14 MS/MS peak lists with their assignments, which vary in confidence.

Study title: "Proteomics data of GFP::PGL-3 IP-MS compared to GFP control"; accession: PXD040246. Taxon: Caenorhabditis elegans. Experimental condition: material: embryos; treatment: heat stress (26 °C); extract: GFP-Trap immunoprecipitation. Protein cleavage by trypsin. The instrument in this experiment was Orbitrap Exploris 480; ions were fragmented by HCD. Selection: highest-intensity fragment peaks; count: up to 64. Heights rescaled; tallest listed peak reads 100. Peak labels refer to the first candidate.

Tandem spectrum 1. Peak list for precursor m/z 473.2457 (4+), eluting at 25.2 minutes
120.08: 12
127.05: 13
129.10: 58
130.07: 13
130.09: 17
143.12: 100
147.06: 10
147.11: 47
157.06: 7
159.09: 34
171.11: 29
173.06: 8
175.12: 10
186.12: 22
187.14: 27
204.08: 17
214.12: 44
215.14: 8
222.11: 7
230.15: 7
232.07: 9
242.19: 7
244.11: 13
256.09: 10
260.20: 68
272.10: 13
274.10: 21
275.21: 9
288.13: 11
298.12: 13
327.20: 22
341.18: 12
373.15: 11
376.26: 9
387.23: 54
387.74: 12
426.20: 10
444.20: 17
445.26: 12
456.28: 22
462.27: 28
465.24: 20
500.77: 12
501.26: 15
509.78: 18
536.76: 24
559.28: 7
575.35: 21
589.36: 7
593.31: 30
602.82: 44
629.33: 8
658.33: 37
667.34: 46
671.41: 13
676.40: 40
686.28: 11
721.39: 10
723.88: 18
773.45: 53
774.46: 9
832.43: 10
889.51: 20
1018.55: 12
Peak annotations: {"y1 +K": 147.11, "y2 +K": 275.21, "y3 +T": 376.26, "y5 +NV": 589.36, "y7^2 +GK": 387.74, "y8 +D": 889.51, "y8^2": 445.26, "y9 +E": 1018.55, "y9^2": 509.78, "y10^2 +W": 602.82, "y11^2 +E": 667.34, "y12^2 +I": 723.88, "b2 +AV": 171.11, "b5 +GDT": 444.20, "y1-H2O": 129.10, "y1-NH3": 130.09, "y9-H2O^2": 500.77, "y11-H2O^2": 658.33, "b5-H2O": 426.20, "a2": 143.12, "internal-GDT-H2O": 256.09, "internal-GDT": 274.10, "W immonium": 159.09}
Best candidate: AVGDTIEWEDGKNVTKK
Match confidence: firm
Organism: Caenorhabditis elegans

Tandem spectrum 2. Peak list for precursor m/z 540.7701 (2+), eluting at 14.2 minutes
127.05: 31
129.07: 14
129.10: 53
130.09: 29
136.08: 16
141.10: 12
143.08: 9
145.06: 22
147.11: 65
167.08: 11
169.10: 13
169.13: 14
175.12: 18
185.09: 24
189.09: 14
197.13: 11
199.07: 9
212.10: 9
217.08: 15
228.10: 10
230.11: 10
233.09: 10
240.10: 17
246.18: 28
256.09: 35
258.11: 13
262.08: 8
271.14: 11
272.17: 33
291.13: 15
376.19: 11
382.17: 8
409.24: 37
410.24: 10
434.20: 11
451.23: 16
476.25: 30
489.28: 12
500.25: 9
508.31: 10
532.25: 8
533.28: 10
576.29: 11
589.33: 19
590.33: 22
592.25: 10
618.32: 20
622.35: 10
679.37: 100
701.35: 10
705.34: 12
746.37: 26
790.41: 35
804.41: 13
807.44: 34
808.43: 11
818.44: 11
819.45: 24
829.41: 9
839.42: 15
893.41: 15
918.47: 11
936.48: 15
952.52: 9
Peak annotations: {"y1 +K": 147.11, "y2 +V": 246.18, "y3 +Y": 409.24, "y4 +V": 508.31, "y5 +N": 622.35, "y6 +G": 679.37, "y7 +Q": 807.44, "y8 +E": 936.48, "b2 +GS": 145.06, "y1-H2O": 129.10, "y1-NH3": 130.09, "y7-NH3": 790.41, "y8-H2O": 918.47, "b2-H2O": 127.05, "b3-H2O": 256.09, "parent-NH3^2": 532.25, "internal-SE-CO": 189.09, "internal-SE-H2O": 199.07, "internal-SE": 217.08, "internal-EQ-CO": 230.11, "internal-EQ-H2O": 240.10, "internal-EQ": 258.11, "internal-GNV": 271.14, "internal-GNVY": 434.20, "internal-NVYV": 476.25, "Y immonium": 136.08}
Best candidate: GSEQGNVYVK
Match confidence: firm
Organism: Caenorhabditis elegans

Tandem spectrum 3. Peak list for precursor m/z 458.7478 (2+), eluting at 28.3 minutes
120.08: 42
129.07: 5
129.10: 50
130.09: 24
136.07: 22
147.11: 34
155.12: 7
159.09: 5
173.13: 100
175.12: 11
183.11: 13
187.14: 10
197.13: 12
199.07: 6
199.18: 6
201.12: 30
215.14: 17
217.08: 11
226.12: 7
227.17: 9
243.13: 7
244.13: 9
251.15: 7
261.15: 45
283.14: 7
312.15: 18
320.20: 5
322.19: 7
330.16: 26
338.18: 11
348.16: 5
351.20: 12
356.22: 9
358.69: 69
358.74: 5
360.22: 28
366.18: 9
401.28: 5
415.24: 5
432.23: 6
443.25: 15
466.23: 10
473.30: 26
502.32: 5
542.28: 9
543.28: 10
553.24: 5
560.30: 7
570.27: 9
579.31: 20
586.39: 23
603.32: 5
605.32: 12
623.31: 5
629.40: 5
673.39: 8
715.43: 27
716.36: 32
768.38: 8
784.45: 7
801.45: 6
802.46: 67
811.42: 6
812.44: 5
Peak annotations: {"y1 +K": 147.11, "y3 +GF": 351.20, "y4 +D": 466.23, "y5 +L": 579.31, "y6^2 +H": 358.69, "b2 +SI": 201.12, "b3 +H": 338.18, "b6 +LDG": 623.31, "y1-H2O": 129.10, "y1-NH3": 130.09, "b2-H2O": 183.11, "a2": 173.13, "internal-IH": 251.15, "internal-HLD": 366.18, "F immonium": 120.08}
Best candidate: SIHLDGFK
Match confidence: firm
Organism: Caenorhabditis elegans

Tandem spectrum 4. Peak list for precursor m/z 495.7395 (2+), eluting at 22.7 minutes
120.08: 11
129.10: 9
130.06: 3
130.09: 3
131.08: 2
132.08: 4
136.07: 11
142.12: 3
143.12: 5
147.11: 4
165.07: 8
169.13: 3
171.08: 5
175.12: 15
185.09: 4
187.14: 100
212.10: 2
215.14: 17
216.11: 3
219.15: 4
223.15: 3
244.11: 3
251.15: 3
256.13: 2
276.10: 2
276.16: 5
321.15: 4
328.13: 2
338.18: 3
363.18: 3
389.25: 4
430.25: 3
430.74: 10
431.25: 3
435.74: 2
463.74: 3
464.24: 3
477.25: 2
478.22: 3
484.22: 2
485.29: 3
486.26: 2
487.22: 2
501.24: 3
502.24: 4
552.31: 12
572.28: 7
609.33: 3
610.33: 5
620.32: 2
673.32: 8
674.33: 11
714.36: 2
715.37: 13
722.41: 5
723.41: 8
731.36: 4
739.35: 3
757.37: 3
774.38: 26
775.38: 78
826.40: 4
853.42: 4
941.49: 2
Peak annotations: {"y1 +R": 175.12, "y2 +T": 276.16, "y3 +L": 389.25, "y4 +Y": 552.31, "y5 +Y": 715.37, "b2 +M(+15.99)Q": 276.10, "y6-NH3": 826.40, "b2-CH4SO": 212.10, "parent-CH4SO^2": 463.74, "Y immonium": 136.07, "parent-CH4SO^2 isotope": 464.24}
Best candidate: M(+15.99)QYYLTR
Match confidence: good
Organism: Caenorhabditis elegans

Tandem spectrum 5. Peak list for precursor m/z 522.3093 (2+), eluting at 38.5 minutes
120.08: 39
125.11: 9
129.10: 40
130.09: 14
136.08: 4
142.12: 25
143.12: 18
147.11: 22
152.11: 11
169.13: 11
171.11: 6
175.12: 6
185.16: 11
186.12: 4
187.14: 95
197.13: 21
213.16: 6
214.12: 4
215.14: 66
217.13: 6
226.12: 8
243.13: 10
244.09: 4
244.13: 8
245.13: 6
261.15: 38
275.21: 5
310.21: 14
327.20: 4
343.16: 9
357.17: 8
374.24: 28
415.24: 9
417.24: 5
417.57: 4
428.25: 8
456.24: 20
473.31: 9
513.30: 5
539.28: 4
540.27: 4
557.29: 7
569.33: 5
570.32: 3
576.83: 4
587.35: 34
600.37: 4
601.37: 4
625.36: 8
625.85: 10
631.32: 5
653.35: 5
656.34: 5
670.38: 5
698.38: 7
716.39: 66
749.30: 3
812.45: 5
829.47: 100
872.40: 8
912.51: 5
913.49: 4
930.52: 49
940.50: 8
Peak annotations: {"y1 +K": 147.11, "y2 +N": 261.15, "y3 +I": 374.24, "y4 +V": 473.31, "y5 +N": 587.35, "y6 +E": 716.39, "y7 +L": 829.47, "y7^2": 415.24, "y8 +T": 930.52, "b2 +LT": 215.14, "b6": 670.38, "y1-H2O": 129.10, "y1-NH3": 130.09, "y2-NH3": 244.13, "y5-NH3": 570.32, "y6-H2O": 698.38, "y7-NH3": 812.45, "y8-H2O": 912.51, "y8-NH3": 913.49, "b2-H2O": 197.13, "b3-H2O": 310.21, "b6-NH3": 653.35, "a2": 187.14, "parent-H2O^2": 513.30, "internal-VI-CO": 185.16, "internal-NV-CO": 186.12, "internal-VI": 213.16, "internal-NV": 214.12, "internal-LE": 243.13, "internal-EN": 244.09, "internal-NVI": 327.20, "internal-ENV": 343.16, "internal-LENV": 456.24}
Best candidate: LTLENVINK
Match confidence: firm

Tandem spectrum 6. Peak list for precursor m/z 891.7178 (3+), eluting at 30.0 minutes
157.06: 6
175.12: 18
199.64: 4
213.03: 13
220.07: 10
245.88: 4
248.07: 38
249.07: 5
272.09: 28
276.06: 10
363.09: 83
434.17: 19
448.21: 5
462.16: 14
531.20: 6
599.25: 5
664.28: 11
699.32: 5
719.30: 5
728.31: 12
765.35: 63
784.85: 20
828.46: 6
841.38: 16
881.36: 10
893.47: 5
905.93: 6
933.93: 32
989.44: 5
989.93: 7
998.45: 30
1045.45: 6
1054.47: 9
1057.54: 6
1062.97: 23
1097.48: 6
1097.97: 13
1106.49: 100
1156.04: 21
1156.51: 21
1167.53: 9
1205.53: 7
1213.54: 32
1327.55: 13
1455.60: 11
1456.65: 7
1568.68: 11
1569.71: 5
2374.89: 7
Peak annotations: {"y1 +R": 175.12, "y4 +TGD": 448.21, "y7 +PGY": 765.35, "y10 +NC(+57.02)K": 1167.53, "y11 +C(+57.02)": 1327.55, "y11^2": 664.28, "y12 +Q": 1455.60, "y12^2": 728.31, "y13 +L": 1568.68, "y13^2": 784.85, "y14^2 +L": 841.38, "y16^2 +GQ": 933.93, "y17^2 +E": 998.45, "y18^2 +E": 1062.97, "y19^2 +S": 1106.49, "y21^2 +DV": 1213.54, "b2 +SC(+57.02)": 248.07, "b3 +D": 363.09, "b4 +V": 462.16, "y12-H2O^2": 719.30, "y17-H2O^2": 989.44, "y17-NH3^2": 989.93, "y19-H2O^2": 1097.48, "y19-NH3^2": 1097.97, "a2": 220.07, "a4": 434.17, "internal-C(+57.02)D": 276.06}
Best candidate: SC(+57.02)DVSEEGQLLQC(+57.02)NC(+57.02)KPGYTGDR
Match confidence: firm
Organism: Caenorhabditis elegans

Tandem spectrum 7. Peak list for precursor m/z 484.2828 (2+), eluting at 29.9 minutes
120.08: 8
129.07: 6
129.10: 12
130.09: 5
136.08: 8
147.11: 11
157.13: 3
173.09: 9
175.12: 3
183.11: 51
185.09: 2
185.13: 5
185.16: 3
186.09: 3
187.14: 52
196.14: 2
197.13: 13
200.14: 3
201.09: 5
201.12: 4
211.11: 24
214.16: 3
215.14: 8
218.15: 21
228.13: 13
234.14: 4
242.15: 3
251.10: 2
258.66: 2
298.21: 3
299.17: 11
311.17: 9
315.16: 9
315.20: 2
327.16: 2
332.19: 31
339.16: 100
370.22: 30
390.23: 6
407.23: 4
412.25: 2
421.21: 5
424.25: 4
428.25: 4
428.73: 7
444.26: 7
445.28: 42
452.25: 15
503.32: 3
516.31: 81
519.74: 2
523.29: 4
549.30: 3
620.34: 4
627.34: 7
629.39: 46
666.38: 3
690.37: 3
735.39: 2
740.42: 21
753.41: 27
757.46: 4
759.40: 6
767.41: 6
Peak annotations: {"y1 +R": 175.12, "y4 +DLL": 516.31, "y4^2": 258.66, "y5 +L": 629.39, "y5^2": 315.20, "b3 +(-17.03)-QIN": 339.16, "b4 +L": 452.25, "a2": 197.13, "a3": 311.17, "a4": 424.25}
Best candidate: (-17.03)-QINLDLLR
Match confidence: speculative
Alternatives: NLIVFYAK, speculative

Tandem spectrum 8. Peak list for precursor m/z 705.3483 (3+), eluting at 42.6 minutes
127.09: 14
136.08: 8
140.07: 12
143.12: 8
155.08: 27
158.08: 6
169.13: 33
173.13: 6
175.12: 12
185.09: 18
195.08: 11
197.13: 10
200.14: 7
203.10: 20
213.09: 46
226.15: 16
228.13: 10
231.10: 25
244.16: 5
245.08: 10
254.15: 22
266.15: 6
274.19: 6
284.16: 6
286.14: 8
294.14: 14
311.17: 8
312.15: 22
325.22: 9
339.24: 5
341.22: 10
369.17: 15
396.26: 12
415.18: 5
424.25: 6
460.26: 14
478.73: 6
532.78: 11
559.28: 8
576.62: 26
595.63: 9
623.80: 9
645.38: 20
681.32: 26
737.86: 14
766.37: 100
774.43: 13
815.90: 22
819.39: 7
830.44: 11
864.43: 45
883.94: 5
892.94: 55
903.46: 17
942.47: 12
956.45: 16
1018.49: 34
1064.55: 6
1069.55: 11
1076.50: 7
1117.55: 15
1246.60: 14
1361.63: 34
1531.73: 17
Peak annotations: {"y1 +R": 175.12, "y2 +V": 274.19, "y3 +W": 460.26, "y5 +GK": 645.38, "y6 +E": 774.43, "y7 +E": 903.46, "y8 +D": 1018.49, "y9 +V": 1117.55, "y9^2": 559.28, "y10 +E": 1246.60, "y10^2": 623.80, "y11 +D": 1361.63, "y11^2": 681.32, "y12^2 +I": 737.86, "y13 +G": 1531.73, "y13^2": 766.37, "y14^2 +V": 815.90, "y15^2 +P": 864.43, "y16^2 +G": 892.94, "y16^3": 595.63, "y17^2 +V": 942.47, "b2 +ET": 231.10, "y16-H2O^2": 883.94, "b2-H2O": 213.09, "b3-H2O": 312.15, "b4-H2O": 369.17, "a2": 203.10, "internal-GP-CO": 127.09, "internal-GP": 155.08, "internal-PV-CO": 169.13, "internal-PV": 197.13, "internal-DE": 245.08, "internal-VGP": 254.15, "internal-GID": 286.14, "internal-GPVG": 311.17, "internal-GIDE": 415.18}
Best candidate: ETVGPVGIDEVDEEGKWVR
Match confidence: firm
Organism: Caenorhabditis elegans

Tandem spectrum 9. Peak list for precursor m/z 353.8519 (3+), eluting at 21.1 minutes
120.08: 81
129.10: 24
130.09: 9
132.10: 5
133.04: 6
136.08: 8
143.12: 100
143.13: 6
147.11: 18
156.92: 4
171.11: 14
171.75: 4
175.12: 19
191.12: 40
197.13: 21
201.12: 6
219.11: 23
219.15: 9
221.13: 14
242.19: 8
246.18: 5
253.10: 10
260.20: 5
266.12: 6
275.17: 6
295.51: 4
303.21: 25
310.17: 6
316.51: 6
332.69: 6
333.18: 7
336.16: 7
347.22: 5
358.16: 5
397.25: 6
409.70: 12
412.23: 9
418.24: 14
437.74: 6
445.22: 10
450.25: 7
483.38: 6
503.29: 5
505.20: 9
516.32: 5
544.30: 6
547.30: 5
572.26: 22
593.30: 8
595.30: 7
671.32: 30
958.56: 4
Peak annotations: {"y1 +K": 147.11, "y2 +Q": 275.17, "y3 +H": 412.23, "y4 +C(+57.02)": 572.26, "y5 +V": 671.32, "y5^2": 336.16, "y6^2 +F": 409.70, "y7^2 +A": 445.22, "b2 +GL": 171.11, "y1-H2O": 129.10, "y1-NH3": 130.09, "a2": 143.12, "internal-AF-CO": 191.12, "internal-AF": 219.11, "internal-HQ": 266.12, "F immonium": 120.08, "C(cam) immonium": 133.04}
Best candidate: GLAFVC(+57.02)HQK
Match confidence: firm
Organism: Caenorhabditis elegans

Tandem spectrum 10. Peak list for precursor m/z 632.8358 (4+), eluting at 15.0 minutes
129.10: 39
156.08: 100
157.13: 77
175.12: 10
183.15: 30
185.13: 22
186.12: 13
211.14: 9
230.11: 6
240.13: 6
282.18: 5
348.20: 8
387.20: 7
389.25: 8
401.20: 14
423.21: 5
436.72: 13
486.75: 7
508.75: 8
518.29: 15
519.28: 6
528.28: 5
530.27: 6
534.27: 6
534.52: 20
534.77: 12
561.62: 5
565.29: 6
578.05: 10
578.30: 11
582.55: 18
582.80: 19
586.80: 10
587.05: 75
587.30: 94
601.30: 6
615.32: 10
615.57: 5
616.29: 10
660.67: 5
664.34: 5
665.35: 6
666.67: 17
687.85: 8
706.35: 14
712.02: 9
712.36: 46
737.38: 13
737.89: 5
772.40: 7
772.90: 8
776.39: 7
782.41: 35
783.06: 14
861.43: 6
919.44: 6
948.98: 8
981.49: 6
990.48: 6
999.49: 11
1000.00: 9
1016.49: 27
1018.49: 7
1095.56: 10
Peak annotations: {"y1 +H": 156.08, "y9": 919.44, "y10 +P": 1016.49, "y10^2": 508.75, "y15^2": 772.40, "y21^3": 712.02, "y23^4 +PI": 586.80, "b2 +AL": 185.13, "b3 +P": 282.18, "y20-NH3^2": 990.48, "a2": 157.13, "internal-PIH": 348.20, "y15^2 isotope": 772.90}
Best candidate: ALPIHTSAGHAVTQKPSSTTTTGKH
Match confidence: good
Organism: Caenorhabditis elegans

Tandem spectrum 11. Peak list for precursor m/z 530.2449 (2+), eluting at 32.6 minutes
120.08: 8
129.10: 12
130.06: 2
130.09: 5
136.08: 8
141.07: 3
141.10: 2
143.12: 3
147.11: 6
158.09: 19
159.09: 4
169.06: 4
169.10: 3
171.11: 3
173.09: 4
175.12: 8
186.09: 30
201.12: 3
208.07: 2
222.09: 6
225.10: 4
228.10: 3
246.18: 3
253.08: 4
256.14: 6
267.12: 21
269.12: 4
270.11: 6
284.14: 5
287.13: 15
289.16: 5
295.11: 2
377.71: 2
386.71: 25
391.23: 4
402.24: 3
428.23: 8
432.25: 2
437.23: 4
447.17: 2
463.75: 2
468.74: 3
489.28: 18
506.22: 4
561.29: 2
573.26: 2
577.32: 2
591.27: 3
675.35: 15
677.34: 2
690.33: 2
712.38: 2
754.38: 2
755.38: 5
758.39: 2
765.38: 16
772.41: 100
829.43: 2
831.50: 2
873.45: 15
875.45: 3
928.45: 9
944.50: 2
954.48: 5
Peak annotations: {"y1 +K": 147.11, "y2 +V": 246.18, "y4 +GE": 432.25, "y5 +E": 561.29, "y7 +GF": 765.38, "y8 +Y": 928.45, "b2 +MY": 295.11, "y1-H2O": 129.10, "y1-NH3": 130.09, "a2": 267.12, "F immonium": 120.08, "Y immonium": 136.08}
Best candidate: MYGFEGEVK
Match confidence: firm
Organism: Caenorhabditis elegans

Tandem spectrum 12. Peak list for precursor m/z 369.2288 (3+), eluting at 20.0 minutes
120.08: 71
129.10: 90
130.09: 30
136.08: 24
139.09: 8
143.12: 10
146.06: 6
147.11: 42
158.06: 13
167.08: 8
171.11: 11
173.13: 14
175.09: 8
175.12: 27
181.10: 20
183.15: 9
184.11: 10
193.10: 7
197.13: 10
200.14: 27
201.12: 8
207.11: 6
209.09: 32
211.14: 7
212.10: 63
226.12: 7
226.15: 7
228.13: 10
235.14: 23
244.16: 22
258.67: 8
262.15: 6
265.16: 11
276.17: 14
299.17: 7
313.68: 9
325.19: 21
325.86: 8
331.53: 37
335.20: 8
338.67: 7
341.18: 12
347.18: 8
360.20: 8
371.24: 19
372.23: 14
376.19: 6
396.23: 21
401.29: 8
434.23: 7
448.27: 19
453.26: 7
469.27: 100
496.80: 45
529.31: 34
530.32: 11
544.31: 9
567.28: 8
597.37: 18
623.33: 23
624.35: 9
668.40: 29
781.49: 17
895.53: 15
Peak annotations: {"y1 +K": 147.11, "y3 +PQ": 372.23, "y4 +P": 469.27, "y4^2": 235.14, "y5 +K": 597.37, "y6 +A": 668.40, "y7 +I": 781.49, "y8 +N": 895.53, "y8^2": 448.27, "y9^2 +P": 496.80, "y9^3": 331.53, "b2 +LP": 211.14, "b3 +N": 325.19, "y1-H2O": 129.10, "y1-NH3": 130.09, "a2": 183.15}
Best candidate: LPNIAKPPQK
Match confidence: firm
Organism: Caenorhabditis elegans

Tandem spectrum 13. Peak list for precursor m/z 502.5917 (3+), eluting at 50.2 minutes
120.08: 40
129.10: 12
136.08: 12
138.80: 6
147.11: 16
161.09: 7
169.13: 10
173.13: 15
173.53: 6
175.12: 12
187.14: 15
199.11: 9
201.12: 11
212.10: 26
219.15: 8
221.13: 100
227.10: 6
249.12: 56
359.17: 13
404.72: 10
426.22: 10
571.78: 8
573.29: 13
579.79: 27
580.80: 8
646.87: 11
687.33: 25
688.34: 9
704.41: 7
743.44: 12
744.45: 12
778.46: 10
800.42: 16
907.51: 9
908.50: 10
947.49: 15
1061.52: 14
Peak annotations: {"y1 +R": 175.12, "y3 +HN": 426.22, "y4 +F": 573.29, "y5 +N": 687.33, "y6 +L": 800.42, "y7 +F": 947.49, "y8 +N": 1061.52, "y9^2 +P": 579.79, "b2 +TF": 249.12, "b6-H2O": 688.34, "a2": 221.13, "internal-PN": 212.10, "internal-PNF": 359.17, "F immonium": 120.08}
Best candidate: TFVPNFLNFHNR
Match confidence: firm
Organism: Caenorhabditis elegans

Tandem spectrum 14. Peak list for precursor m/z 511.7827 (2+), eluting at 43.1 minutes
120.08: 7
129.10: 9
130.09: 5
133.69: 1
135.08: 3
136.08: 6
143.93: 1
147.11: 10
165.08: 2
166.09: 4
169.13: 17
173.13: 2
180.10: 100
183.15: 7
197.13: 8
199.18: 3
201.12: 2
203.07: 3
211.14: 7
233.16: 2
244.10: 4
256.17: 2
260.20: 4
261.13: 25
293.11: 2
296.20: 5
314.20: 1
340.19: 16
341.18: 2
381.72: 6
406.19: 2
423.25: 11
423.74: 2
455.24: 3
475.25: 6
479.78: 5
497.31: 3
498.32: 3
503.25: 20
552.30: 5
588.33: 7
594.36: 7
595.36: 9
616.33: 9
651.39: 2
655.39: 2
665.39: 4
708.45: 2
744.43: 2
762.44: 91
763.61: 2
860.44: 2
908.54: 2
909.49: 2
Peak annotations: {"y1 +K": 147.11, "y2 +L": 260.20, "y3 +Y": 423.25, "y4 +E": 552.30, "y5 +L": 665.39, "y6 +P": 762.44, "y6^2": 381.72, "y7^2 +M(+15.99)": 455.24, "b2 +LM(+15.99)": 261.13, "y1-H2O": 129.10, "y1-NH3": 130.09, "y6-H2O": 744.43, "b2-CH4SO": 197.13, "parent-CH4SO^2": 479.78, "internal-PLE": 340.19, "internal-LEY": 406.19, "internal-PLEY": 503.25, "internal-PLEYL": 616.33, "Y immonium": 136.08}
Best candidate: LM(+15.99)PLEYLK
Match confidence: firm
Organism: Caenorhabditis elegans